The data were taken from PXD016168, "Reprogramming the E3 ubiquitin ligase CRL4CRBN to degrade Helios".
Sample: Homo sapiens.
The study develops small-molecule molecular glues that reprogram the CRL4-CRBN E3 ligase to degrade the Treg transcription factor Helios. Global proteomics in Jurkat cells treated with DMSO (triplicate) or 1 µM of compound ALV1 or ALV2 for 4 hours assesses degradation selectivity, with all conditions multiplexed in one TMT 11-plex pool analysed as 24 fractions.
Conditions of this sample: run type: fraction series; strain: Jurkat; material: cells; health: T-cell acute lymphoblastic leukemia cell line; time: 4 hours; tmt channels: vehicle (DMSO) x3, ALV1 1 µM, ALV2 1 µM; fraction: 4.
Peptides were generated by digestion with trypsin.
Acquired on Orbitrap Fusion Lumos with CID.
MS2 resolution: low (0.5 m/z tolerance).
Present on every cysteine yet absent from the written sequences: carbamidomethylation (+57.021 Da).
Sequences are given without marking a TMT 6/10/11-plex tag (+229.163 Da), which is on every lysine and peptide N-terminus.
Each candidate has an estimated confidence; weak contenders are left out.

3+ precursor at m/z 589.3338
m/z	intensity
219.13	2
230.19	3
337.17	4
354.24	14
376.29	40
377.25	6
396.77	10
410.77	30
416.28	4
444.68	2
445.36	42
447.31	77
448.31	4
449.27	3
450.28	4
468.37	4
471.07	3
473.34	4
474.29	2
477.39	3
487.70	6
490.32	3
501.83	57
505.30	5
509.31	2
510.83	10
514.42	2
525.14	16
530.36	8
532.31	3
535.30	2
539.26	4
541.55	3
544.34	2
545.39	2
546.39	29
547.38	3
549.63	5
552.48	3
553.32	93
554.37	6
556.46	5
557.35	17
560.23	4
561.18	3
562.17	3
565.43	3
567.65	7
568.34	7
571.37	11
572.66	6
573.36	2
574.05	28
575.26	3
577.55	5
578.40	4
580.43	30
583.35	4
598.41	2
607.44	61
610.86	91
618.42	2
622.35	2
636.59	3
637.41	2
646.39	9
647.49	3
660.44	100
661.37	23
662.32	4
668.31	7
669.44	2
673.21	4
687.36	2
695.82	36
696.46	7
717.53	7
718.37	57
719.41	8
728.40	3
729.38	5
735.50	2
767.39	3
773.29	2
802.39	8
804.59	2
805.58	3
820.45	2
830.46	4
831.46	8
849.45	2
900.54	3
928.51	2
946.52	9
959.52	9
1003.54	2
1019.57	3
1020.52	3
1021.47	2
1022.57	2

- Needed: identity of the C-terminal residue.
  That is lysine (K).

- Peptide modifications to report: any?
  Yes. Mods: formylation on S7.

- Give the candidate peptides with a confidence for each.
  GEHPGLS[Formyl]IGDVAK (0.90)

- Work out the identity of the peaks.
  m/z 376.29: y1
m/z 447.31: y2
m/z 546.39: y3
m/z 661.37: y4
m/z 718.37: y5
m/z 831.46: y6
m/z 946.52: y7
m/z 530.36: y8 2+
m/z 607.44: y10 2+
m/z 354.24: b5 2+
m/z 820.45: b6
m/z 410.77: b6 2+
m/z 525.14: b8 2+
m/z 610.86: b10 2+
m/z 660.44: b11 2+
m/z 695.82: b12 2+
m/z 535.30: b3-H2O
m/z 553.32: b3 or b9 2+
m/z 377.25: y1 M+1
m/z 448.31: y2 M+1
m/z 547.38: y3 M+1
m/z 662.32: y4 M+1
m/z 719.41: y5 M+1

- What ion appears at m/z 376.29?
  m/z 376.29 is y1: the last residue (K), charge 1+.

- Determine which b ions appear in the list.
  b5, b6, b8, b10, b11 and b12.

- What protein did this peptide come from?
  High mobility group protein B1 (HMGB1, P09429), residues 115 to 127 (other genes whose proteins hold it: 1).

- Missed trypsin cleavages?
  Count: 0.